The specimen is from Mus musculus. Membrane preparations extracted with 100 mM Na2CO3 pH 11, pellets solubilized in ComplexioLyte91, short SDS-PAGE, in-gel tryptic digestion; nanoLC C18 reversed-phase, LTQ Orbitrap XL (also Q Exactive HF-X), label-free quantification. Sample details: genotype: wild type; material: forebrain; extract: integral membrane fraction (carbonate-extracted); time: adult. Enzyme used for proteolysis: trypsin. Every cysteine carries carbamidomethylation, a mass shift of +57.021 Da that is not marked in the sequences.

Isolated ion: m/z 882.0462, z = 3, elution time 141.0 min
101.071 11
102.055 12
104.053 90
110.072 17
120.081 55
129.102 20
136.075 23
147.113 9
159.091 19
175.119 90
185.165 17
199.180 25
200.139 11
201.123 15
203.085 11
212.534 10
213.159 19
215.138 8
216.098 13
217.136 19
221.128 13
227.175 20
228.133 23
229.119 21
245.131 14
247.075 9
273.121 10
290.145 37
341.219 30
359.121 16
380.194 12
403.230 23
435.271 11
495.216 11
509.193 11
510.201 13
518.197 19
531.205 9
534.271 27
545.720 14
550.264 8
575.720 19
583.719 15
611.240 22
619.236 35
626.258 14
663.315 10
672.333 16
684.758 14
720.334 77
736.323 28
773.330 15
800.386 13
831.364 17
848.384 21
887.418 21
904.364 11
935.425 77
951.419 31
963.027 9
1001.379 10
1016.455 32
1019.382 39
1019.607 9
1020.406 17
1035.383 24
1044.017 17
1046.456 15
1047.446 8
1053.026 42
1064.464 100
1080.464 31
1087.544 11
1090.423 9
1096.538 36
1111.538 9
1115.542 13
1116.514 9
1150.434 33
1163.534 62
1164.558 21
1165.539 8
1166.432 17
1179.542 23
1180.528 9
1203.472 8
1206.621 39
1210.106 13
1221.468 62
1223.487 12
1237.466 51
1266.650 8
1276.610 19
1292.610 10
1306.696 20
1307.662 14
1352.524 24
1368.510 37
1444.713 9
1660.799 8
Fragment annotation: [(101.071, "imm Q"), (102.055, "a1"), (104.053, "imm M"), (110.072, "imm H"), (120.081, "imm F"), (175.119, "y1"), (185.165, "int. LV-CO"), (201.123, "int. VE-CO"), (203.085, "int. MA"), (213.159, "int. LV"), (215.138, "a2"), (216.098, "int. SQ"), (217.136, "int. MI-CO"), (229.119, "int. VE"), (245.131, "int. MI"), (247.075, "int. DM"), (273.121, "y2-NH3"), (290.145, "y2"), (380.194, "b3"), (403.230, "y3"), (495.216, "b4"), (510.201, "b8++"), (531.205, "int. HDMF"), (534.271, "y4"), (575.720, "b9++"), (611.240, "b10++"), (626.258, "b5"), (663.315, "y5"), (684.758, "b11++"), (720.334, "y6"), (773.330, "b6"), (831.364, "y7-NH3"), (848.384, "y7"), (904.364, "b7"), (935.425, "y8"), (1001.379, "b8-H2O"), (1019.382, "b8"), (1046.456, "y9-H2O"), (1047.446, "y9-NH3"), (1064.464, "y9"), (1150.434, "b9"), (1163.534, "y10"), (1203.472, "b10-H2O"), (1221.468, "b10"), (1276.610, "y11"), (1368.510, "b11")]
Shortlist:
* ELHDMFMDMAM(ox)LVESQGEMIDR 85%
* ELHDMFMDM(ox)AMLVESQGEMIDR 15%
The site of the modification is ambiguous.
Modifications: oxidation on M11; Mass error: +0.8 ppm; Cleavages seen: 19 of 21; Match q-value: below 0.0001; Residues whose order the peaks leave open: E1-H3